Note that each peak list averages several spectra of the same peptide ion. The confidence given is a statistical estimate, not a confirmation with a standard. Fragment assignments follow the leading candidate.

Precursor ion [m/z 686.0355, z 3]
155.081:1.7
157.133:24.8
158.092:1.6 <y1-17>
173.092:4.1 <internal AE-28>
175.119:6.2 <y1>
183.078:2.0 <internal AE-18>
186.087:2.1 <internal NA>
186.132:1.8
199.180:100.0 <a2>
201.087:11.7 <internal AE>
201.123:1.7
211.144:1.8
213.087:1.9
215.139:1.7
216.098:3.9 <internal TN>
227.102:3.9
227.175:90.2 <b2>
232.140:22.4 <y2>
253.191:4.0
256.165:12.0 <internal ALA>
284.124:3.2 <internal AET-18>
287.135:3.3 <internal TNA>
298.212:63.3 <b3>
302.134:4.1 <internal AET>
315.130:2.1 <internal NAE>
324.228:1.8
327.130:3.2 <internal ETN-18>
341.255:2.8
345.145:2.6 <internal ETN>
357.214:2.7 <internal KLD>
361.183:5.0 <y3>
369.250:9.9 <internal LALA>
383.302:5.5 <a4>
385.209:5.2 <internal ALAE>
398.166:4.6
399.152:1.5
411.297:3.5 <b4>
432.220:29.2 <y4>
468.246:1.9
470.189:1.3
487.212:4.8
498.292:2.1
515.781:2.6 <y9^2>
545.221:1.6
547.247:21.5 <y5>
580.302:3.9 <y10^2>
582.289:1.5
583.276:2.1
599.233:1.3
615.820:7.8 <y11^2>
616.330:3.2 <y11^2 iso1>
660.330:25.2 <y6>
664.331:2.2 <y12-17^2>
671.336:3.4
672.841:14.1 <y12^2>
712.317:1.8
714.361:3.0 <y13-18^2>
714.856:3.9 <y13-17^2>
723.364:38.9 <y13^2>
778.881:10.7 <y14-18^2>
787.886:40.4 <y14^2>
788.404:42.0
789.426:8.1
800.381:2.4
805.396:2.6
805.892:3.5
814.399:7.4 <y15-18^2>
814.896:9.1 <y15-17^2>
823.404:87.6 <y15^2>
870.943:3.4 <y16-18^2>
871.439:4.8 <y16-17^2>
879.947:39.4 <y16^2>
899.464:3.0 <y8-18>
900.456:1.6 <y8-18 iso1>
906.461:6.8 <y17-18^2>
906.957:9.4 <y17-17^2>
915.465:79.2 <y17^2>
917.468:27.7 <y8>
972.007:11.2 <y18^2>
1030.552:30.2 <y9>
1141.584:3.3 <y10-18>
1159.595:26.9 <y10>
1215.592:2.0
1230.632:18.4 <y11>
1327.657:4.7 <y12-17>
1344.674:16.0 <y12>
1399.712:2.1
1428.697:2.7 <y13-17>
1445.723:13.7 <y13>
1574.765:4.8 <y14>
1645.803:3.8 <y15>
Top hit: ILALAETNAELEKLDAEGR, 0.99
Calculated monoisotopic mass: 2055.0848 Da
Matched intensity: 88%
Source protein: Phosphoadenosine 5'-phosphosulfate reductase (cysH, P17854)
Location: 18-36
Taxon: Escherichia coli
Residues the ladder does not order: E12-K13

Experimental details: The sample comes from Escherichia coli. Note that fragmentation was by HCD.